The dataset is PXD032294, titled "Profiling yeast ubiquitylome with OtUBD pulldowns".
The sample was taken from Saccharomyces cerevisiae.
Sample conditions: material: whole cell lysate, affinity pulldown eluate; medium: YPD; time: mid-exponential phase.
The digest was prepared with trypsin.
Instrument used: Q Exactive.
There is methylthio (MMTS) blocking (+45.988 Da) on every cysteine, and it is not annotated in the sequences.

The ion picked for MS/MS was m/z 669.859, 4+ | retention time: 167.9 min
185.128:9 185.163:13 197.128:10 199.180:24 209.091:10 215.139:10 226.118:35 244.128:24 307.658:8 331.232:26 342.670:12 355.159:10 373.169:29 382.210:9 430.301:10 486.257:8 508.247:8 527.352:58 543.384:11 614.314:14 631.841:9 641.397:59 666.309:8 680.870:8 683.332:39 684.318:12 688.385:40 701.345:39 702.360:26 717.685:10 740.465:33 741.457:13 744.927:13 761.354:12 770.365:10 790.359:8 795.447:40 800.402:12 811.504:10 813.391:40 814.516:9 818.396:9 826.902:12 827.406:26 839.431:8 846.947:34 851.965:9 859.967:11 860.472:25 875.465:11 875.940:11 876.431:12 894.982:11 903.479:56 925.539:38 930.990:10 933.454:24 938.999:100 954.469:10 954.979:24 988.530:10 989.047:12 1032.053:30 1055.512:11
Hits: no confident match
Precursor neutral mass: 2675.407 Da